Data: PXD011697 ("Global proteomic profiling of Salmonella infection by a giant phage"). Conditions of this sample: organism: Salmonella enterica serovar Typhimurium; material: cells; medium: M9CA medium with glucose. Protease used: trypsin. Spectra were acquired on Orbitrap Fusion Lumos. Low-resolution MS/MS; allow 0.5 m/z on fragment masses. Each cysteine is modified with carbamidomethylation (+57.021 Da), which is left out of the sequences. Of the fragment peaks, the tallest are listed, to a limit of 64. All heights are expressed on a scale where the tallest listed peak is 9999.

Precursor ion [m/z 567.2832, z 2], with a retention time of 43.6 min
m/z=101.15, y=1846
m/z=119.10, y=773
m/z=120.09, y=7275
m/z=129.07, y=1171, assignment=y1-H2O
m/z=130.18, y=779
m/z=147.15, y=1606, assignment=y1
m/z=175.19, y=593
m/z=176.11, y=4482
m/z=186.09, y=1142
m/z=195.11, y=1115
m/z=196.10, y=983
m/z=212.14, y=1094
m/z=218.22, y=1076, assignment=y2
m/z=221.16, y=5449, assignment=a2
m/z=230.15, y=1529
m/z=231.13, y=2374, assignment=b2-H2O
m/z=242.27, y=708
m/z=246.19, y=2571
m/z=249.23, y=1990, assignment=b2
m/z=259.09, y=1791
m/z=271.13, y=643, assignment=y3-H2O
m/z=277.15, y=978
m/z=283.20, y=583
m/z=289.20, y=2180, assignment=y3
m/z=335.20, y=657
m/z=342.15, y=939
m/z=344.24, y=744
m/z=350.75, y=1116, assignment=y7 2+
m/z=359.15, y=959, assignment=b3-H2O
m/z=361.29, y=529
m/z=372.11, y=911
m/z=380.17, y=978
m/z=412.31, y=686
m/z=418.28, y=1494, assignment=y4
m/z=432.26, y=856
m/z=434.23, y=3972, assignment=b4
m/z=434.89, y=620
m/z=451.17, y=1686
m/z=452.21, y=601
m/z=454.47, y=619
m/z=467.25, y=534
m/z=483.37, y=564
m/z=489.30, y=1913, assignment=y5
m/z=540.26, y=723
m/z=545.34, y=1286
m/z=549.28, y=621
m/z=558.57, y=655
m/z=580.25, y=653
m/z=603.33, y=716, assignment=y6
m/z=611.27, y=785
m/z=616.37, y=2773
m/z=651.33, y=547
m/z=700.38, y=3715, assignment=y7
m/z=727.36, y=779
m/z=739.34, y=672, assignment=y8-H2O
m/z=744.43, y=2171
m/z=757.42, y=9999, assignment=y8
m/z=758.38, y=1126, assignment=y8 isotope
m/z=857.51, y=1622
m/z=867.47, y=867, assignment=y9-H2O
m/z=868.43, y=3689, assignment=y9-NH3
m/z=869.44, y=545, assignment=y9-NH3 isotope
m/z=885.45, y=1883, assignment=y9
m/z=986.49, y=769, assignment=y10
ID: FTQGPNAEAAK
P(correct): 99%
Precursor mass error: +0.5 ppm
Cleavage: one end was not made by the enzyme